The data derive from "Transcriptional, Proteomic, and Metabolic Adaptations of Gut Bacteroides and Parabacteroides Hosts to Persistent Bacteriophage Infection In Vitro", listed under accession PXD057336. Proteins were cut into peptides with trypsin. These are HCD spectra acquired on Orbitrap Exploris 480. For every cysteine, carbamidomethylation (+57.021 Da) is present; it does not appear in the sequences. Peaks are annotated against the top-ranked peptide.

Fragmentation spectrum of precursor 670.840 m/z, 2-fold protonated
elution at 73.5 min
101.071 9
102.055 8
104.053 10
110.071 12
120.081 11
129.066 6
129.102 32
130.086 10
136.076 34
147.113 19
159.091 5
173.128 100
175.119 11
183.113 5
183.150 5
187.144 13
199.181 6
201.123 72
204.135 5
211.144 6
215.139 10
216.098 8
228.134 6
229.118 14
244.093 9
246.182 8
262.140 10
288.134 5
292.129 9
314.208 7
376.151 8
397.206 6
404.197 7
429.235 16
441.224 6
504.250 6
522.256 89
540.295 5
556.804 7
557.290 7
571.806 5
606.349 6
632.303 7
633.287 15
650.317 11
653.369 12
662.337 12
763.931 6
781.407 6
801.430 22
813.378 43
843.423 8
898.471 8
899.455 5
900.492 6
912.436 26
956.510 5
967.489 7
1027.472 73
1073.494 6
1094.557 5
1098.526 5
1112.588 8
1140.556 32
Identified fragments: [(147.113, "y1 +K"), (262.140, "y2 +D"), (522.256, "y4 +PY"), (650.317, "y5 +Q"), (813.378, "y6 +Y"), (1027.472, "y8 +DV"), (1140.556, "y9 +I"), (201.123, "b2 +SL"), (314.208, "b3 +I"), (429.235, "b4 +D"), (129.102, "y1-H2O"), (130.086, "y1-NH3"), (504.250, "y4-H2O"), (632.303, "y5-H2O"), (633.287, "y5-NH3"), (183.113, "b2-H2O"), (898.471, "b8-H2O"), (899.455, "b8-NH3"), (173.128, "a2"), (229.118, "int ID"), (292.129, "int YQ"), (376.151, "int PYD"), (101.071, "Q immonium"), (136.076, "Y immonium")]
Peptide: SLIDVYQPYDK (prob. 99%)
Mods: none
Molecular formula: C62H93N13O20
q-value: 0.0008
Precursor neutral mass: 1339.665 Da